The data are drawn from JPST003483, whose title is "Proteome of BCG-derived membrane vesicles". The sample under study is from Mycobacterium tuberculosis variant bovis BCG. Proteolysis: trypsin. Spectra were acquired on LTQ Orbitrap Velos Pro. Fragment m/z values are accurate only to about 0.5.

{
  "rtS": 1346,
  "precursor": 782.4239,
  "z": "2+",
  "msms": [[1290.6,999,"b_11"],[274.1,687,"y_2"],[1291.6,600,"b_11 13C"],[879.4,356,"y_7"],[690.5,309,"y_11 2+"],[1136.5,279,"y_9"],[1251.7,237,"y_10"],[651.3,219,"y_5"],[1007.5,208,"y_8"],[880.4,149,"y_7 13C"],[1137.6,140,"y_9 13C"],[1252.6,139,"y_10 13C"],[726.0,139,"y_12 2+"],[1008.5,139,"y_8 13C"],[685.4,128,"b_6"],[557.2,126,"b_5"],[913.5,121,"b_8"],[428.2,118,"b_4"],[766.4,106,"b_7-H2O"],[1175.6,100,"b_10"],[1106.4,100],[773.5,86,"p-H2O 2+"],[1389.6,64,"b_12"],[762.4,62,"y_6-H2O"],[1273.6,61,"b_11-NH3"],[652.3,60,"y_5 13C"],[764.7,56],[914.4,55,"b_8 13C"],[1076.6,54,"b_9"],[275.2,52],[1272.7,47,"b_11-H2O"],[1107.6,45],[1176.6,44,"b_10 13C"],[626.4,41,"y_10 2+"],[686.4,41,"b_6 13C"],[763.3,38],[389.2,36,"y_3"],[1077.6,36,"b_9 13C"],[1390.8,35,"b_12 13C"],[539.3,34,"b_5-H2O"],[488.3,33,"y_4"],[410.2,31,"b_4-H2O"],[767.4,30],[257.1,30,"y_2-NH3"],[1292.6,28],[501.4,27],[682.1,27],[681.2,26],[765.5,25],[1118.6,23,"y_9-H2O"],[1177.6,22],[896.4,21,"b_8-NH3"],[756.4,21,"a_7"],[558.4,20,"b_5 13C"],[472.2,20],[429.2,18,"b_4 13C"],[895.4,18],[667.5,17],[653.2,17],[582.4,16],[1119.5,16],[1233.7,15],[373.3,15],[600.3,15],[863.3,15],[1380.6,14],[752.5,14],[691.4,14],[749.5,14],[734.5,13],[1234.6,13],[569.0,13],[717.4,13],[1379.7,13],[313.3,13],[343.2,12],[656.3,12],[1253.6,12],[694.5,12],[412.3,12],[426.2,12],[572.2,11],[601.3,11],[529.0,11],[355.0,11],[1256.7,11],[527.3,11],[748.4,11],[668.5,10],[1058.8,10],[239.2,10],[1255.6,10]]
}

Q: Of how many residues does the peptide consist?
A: The peptide is 13 residues long.

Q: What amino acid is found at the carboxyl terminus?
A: Arginine, symbol R.

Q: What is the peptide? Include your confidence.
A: LAKDEKVEYVDVR (confidence 99%)

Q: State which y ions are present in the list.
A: y2, y3, y4, y5, y7, y8, y9, y10, y11 and y12.

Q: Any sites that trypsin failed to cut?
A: 2: after K3 and K6.